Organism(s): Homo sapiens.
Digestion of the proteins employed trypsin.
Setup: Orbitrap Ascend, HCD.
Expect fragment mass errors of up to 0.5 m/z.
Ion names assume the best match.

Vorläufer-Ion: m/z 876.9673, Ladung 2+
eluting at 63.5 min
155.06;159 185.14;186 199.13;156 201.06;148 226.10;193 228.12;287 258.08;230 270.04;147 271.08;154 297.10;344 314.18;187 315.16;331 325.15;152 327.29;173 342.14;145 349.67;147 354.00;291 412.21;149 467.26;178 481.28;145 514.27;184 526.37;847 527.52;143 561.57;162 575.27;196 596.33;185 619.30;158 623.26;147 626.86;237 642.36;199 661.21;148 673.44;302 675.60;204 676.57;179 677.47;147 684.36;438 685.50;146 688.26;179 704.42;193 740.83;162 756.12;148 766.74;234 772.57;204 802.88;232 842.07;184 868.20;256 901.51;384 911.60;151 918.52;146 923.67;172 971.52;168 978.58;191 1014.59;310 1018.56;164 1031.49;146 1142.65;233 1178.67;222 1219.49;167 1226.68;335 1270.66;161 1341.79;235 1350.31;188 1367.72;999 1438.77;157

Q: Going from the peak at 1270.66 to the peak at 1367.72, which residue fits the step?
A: Between the peaks lies a gap of 97.06, matching proline (P), for which the residue mass is 97.05.

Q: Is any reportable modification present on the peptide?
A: Yes, namely a heavy SILAC label on R15.

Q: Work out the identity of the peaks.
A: 185.14 -> y1, 228.12 -> b2, 297.10 -> b3-H2O, 314.18 -> y2-H2O, 315.16 -> b3, 412.21 -> y3-NH3, 526.37 -> y4, 527.52 -> y4 isotope, 673.44 -> y5, 684.36 -> y11(2+), 772.57 -> y6, 868.20 -> p-H2O(2+), 901.51 -> y7, 1014.59 -> y8, 1142.65 -> y9, 1270.66 -> y10, 1367.72 -> y11, 1438.77 -> y12

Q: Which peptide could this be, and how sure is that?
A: INSAPQQIEVFPPFR[+10.0083] [near certain, 99%]

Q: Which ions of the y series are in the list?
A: y1, y4, y5, y6, y7, y8, y9, y10, y11 and y12.